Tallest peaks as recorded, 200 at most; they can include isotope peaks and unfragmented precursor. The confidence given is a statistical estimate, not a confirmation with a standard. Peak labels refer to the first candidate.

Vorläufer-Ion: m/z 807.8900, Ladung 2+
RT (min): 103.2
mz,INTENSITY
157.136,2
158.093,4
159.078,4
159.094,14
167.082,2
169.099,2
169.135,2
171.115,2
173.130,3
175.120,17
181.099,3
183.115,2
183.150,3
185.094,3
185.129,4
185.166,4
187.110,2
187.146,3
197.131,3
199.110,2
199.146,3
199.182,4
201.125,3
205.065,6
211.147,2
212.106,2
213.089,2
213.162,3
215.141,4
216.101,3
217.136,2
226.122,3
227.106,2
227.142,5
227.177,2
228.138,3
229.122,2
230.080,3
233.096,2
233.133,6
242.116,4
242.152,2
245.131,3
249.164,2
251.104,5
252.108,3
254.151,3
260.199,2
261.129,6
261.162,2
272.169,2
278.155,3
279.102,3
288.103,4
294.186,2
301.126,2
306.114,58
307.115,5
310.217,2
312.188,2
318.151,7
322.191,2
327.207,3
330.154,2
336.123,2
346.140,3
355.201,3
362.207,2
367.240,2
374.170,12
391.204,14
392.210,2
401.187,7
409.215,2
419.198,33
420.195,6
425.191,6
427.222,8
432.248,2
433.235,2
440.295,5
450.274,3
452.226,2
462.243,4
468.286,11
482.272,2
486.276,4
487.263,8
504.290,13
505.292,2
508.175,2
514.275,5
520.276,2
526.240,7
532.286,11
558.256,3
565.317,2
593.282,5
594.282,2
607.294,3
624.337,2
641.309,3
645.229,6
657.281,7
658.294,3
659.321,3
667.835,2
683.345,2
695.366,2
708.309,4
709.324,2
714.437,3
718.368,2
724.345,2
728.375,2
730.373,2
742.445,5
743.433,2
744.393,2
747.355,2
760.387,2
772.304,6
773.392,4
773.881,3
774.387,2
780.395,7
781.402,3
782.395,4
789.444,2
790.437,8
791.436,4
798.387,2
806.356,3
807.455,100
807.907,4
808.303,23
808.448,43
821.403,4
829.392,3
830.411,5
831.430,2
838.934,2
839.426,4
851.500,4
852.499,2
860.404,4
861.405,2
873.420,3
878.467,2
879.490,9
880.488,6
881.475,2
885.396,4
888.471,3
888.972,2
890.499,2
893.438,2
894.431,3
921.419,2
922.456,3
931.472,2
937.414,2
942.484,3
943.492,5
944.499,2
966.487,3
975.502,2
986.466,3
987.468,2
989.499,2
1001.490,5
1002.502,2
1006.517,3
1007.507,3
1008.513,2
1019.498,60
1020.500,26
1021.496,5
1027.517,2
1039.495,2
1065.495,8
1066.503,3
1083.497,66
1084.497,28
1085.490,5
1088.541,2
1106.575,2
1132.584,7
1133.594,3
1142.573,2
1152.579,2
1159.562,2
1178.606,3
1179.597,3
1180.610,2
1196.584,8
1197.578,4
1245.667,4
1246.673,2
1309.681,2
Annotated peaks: 278.155 is y(2); 425.191 is y(3); 526.240 is y(4); 657.281 is y(5); 772.304 is y(6); 885.396 is y(7); 1083.497 is y(9); 1196.584 is y(10); 159.078 is b(2); 306.114 is b(3); 419.198 is b(4); 532.286 is b(5); 261.129 is y(2)-17; 462.243 is y(4)-64; 593.282 is y(5)-64; 708.309 is y(6)-64; 1019.498 is y(9)-64; 1065.495 is y(9)-18; 1132.584 is y(10)-64; 1245.667 is y(11)-64; 242.116 is b(3)-64; 288.103 is b(3)-18; 355.201 is b(4)-64; 401.187 is b(4)-18; 468.286 is b(5)-64; 514.275 is b(5)-18; 391.204 is a(4); 504.290 is a(5); 318.151 is internal GM[+15.9949]L; 427.222 is internal PTLD; 307.115 is b(3) 13C; 392.210 is a(4) 13C; 505.292 is a(5) 13C; 594.282 is y(5)-64 13C; 1020.500 is y(9)-64 13C; 1021.496 is y(9)-64 13C2; 1066.503 is y(9)-18 13C; 1084.497 is y(9) 13C; 1133.594 is y(10)-64 13C; 1197.578 is y(10) 13C; 1246.673 is y(11)-64 13C
Proposed peptide: TGM[+15.9949]LLPTLDMTM[+15.9949]MK (high, 95%)
Molecular formula: C67H119N15O22S4 | Theoretical neutral mass: 1613.7537 Da | Share of listed intensity explained: 42% | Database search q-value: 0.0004

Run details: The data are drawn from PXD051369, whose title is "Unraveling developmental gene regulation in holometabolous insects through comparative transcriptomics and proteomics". Species of origin: Bombyx mori. Conditions of this sample: material: whole animal; time: egg, freshly laid (white); stage: egg. Digestion enzyme: trypsin. Fragmentation: HCD; instrument: Orbitrap Exploris 480.